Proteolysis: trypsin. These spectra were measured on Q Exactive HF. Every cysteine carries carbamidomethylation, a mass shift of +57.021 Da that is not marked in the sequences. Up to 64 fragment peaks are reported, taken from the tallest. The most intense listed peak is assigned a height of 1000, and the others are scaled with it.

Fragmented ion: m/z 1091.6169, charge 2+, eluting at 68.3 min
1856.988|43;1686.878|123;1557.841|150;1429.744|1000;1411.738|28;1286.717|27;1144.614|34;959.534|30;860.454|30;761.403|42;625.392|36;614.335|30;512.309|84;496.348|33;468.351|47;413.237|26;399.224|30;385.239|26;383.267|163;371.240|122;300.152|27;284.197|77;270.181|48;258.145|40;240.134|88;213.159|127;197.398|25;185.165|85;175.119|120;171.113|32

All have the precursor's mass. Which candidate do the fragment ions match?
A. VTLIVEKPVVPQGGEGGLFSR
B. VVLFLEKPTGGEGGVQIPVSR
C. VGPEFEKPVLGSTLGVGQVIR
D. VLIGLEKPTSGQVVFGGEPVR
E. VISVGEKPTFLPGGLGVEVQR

(D)

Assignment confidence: 99%
Ion assignments: [(175.12, "y1"), (371.24, "y3"), (614.34, "y6"), (761.40, "y7"), (860.45, "y8"), (959.53, "y9"), (1144.61, "y11"), (1429.74, "y14"), (1557.84, "y15"), (1686.88, "y16"), (1856.99, "y18"), (213.16, "b2"), (383.27, "b4"), (496.35, "b5"), (625.39, "b6"), (1411.74, "y14-H2O"), (185.17, "a2"), (468.35, "a5"), (171.11, "int(IG)"), (240.13, "int(EK-H2O)"), (258.15, "int(EK)"), (284.20, "int(LIG)"), (413.24, "int(IGLE)")]